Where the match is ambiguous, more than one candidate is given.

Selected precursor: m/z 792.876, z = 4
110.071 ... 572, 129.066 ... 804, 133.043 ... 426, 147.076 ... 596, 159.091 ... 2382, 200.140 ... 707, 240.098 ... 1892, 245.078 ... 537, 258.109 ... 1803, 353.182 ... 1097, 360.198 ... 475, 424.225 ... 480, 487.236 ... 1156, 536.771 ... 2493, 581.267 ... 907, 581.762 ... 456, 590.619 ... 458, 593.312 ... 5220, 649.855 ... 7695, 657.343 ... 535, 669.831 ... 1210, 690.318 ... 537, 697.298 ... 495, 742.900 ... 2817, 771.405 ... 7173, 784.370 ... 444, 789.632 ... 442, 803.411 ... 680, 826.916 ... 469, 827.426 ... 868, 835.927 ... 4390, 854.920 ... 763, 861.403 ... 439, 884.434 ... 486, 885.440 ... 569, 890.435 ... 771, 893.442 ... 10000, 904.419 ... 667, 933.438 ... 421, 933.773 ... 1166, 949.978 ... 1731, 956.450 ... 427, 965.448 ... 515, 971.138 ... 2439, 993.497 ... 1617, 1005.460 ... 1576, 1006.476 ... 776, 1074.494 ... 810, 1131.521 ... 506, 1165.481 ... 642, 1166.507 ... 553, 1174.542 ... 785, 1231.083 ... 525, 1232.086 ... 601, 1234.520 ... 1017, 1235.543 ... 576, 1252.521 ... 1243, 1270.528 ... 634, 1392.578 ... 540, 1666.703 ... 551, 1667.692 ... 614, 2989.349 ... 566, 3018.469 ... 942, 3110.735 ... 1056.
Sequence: EQLAEHLSDC[+57.0215]SLDEGWLLVC[+57.0215]RPAEGGAR
Match probability: 99%
Mods: carbamidomethylation on C10 and carbamidomethylation on C20
Formula: C133H210N40O46S2
Cleavages seen: 15 of 27
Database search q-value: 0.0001
Source protein: E3 ubiquitin-protein ligase HECTD3 (Hectd3, Q3U487)
Species: Mus musculus
Residues whose order the peaks leave open: E1-Q2, A4-H6, S8-C10, C20-E24, G25-R28
Explained peaks:
360.198 → y4
487.236 → y9++
536.771 → y10++ +V
593.312 → y11++ +L
649.855 → y12++ +L
742.900 → y13++ +W
771.405 → y14++ +G
835.927 → y15++ +E
893.442 → y16++ +D
949.978 → y17++ +L
993.497 → y18++ +S
1174.542 → y21++ +SDC[+57.0215]
1231.083 → y22++ +L
933.438 → y25+++ +AEH
971.138 → y26+++ +L
258.109 → b2 +EQ
1270.528 → b11
826.916 → y15-H2O++
884.434 → y16-H2O++
240.098 → b2-H2O
353.182 → b3-H2O
690.318 → b6-H2O
803.411 → b7-H2O
890.435 → b8-H2O
1005.460 → b9-H2O
1252.521 → b11-H2O
1666.703 → b15-H2O
1667.692 → b15-NH3
129.066 → int(GA)
245.078 → int(DE)
110.071 → imm(H)
133.043 → imm(C(cam))
159.091 → imm(W)
933.773 → y25+++ M+1

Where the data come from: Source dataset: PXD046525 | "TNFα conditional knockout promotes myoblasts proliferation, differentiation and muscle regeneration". This sample is of Mus musculus origin. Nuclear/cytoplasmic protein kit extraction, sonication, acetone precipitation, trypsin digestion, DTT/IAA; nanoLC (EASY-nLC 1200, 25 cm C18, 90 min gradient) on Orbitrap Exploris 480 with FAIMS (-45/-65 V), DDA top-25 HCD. Conditions of this sample: material: primary myoblasts; genotype: floxed control (Tnf flox); time: 2 days differentiation; extract: cytoplasmic protein fraction. The digest was prepared with trypsin. Fragmentation was carried out by HCD, with Orbitrap Exploris 480 as the instrument.